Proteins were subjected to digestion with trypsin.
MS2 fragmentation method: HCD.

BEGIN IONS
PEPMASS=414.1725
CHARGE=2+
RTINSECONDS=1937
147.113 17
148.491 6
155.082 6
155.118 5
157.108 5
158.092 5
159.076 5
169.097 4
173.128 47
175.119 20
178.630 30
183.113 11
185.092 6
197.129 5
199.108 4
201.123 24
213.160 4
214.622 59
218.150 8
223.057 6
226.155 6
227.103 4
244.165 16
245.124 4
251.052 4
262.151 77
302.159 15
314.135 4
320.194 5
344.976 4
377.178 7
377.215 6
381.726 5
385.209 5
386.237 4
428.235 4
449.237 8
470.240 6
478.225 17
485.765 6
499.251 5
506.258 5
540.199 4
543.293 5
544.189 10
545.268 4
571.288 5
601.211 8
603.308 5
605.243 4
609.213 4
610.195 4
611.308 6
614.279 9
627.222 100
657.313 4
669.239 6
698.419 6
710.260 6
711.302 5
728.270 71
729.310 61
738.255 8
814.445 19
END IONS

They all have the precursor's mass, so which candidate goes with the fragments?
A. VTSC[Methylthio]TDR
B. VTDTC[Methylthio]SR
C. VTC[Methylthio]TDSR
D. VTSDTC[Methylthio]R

VTC[Methylthio]TDSR, choice C.

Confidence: secure
Annotated peaks: y1-H2O = 157.108, y1-NH3 = 158.092, a2 = 173.128, y1 = 175.119, b2-H2O = 183.113, b2 = 201.123, int(TC[Methylthio]-CO) = 223.057, y2-NH3 = 245.124, int(TC[Methylthio]) = 251.052, y2 = 262.151, y3 = 377.178, y4 = 478.225, y5-H2O = 609.213, y5-NH3 = 610.195, y5 = 627.222, y6-H2O = 710.260, y6 = 728.270